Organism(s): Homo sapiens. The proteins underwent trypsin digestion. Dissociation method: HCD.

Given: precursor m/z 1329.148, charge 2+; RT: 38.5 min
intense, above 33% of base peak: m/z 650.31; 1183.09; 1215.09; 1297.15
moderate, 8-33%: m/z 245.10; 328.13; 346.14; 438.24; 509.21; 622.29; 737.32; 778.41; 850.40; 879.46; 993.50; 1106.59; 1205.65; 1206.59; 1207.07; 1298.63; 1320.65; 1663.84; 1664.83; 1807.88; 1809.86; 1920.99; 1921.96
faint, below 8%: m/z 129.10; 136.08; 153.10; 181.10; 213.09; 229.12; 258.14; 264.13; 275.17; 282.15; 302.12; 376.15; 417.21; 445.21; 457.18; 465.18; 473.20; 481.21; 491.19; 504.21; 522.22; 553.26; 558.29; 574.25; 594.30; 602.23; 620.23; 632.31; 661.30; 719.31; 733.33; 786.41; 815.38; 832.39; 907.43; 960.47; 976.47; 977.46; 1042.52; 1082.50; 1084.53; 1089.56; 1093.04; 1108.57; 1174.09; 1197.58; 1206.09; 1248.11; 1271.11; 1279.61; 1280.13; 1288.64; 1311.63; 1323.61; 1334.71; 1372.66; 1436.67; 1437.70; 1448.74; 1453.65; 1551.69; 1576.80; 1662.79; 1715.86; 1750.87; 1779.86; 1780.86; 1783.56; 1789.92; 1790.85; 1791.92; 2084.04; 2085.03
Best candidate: VEPM[+15.9949]TYLGSSQNEVLNTKPDYQK
Confidence: 99%
Lower-ranked matches: none in contention
Calculated monoisotopic mass: 2656.2690 Da
Matched intensity: 78%
Protein match: Kinetochore-associated protein DSN1 homolog (DSN1, Q9H410)
Observed mass: 2656.281 Da
Order not shown by the fragments: P3-M4, Q22-K23
Fragment assignments: 650.31 -> y5 | 1215.09 -> y21²⁺ | 1183.09 -> y21-CH4SO²⁺ | 1297.15 -> parent-CH4SO²⁺ | 438.24 -> y3 | 245.10 -> internal PM[+15.9949] | 1807.88 -> y16 | 346.14 -> internal PM[+15.9949]T | 1206.59 -> y21-NH3²⁺ | 993.50 -> y8 | 1106.59 -> y9 | 778.41 -> y6 | 509.21 -> internal PM[+15.9949]TY | 1320.65 -> parent-NH3²⁺ | 737.32 -> b6 | 879.46 -> y7 | 328.13 -> internal PM[+15.9949]T-H2O | 622.29 -> internal PM[+15.9949]TYL | 850.40 -> b7 | 1205.65 -> y10 | 1663.84 -> y14 | 1920.99 -> y17 | 504.21 -> internal PDYQ | 1448.74 -> y12 | 719.31 -> b6-H2O | 1750.87 -> y15 | 976.47 -> y8-NH3 | 1093.04 -> y19²⁺ | 1042.52 -> y18²⁺ | 1334.71 -> y11 | 832.39 -> b7-H2O | 275.17 -> y2 | 632.31 -> y5-H2O | 229.12 -> b2 | 258.14 -> y2-NH3 | 1206.09 -> y21-H2O²⁺ | 1576.80 -> y13 | 574.25 -> b5 | 445.21 -> a4 | 1551.69 -> b14 | 1790.85 -> y16-NH3 | 907.43 -> b8 | 1271.11 -> y22-NH3²⁺ | 1323.61 -> b12 | 2084.04 -> y18 | 376.15 -> internal PDY | 1084.53 -> y19-NH3²⁺ | 1279.61 -> y22²⁺ | 473.20 -> b4 | 553.26 -> y4 | 136.08 -> imm(Y) | 213.09 -> internal PD | 1089.56 -> y9-NH3 | 129.10 -> y1-H2O | 786.41 -> b7-CH4SO